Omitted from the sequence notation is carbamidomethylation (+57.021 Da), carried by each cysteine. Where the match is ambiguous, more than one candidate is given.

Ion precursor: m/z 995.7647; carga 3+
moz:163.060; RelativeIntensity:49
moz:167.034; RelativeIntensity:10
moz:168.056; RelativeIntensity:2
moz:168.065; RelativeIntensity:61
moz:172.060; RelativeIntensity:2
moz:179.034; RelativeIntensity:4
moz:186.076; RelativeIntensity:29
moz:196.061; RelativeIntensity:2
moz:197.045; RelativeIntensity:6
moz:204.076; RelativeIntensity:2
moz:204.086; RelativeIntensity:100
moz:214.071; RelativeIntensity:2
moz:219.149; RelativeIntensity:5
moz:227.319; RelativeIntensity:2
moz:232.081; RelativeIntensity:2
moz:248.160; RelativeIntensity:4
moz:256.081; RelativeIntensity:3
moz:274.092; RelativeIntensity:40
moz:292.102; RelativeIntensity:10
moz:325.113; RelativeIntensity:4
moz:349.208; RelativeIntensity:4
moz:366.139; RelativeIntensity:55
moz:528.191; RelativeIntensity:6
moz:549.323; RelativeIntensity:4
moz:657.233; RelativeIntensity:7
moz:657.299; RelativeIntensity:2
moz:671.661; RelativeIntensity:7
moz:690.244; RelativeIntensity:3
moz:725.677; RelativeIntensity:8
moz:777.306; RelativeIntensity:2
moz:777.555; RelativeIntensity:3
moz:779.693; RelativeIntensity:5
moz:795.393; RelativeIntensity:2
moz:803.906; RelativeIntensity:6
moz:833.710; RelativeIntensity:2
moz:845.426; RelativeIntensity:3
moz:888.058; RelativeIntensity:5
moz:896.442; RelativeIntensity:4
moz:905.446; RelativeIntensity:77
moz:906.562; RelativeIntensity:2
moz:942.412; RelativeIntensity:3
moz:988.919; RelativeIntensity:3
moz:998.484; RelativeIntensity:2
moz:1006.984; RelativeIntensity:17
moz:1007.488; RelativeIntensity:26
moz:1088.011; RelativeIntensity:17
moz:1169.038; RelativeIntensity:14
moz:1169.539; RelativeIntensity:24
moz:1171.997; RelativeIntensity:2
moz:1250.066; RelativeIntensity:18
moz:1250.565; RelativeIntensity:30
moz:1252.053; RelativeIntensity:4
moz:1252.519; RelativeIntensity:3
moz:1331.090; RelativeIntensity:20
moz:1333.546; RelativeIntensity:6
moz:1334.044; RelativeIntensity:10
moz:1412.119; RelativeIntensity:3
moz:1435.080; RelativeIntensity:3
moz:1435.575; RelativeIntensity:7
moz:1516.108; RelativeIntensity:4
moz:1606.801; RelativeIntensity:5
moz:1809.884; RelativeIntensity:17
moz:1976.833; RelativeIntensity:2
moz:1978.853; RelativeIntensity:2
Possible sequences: {"FVEGSHNSTVSLTTK, glycosylated (about 1378 Da of glycan, composition uncertain)": 0.90}
Neutral mass: 2984.272 Da
Labelled peaks:
168.07  oxonium HexNAc-2H2O
186.08  oxonium HexNAc-H2O
204.09  oxonium HexNAc
219.15  a2
248.16  y2
349.21  y3
366.14  oxonium HexHexNAc
528.19  oxonium Hex2HexNAc
549.32  y5
657.30  b6
671.66  Y2 3+
725.68  Y3 3+
779.69  Y4 3+
803.91  Y0 2+
833.71  Y5 3+
905.45  Y1 2+
942.41  b9-NH3
1006.98  Y2 2+
1007.49  Y2 2+ 13C
1088.01  Y3 2+
1169.04  Y4 2+
1169.54  Y4 2+ 13C
1250.07  Y5 2+
1250.57  Y5 2+ 13C
1606.80  Y0
1809.88  Y1

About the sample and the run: Sample details: material: plasma. The digesting enzyme was trypsin. Fragmentation = HCD.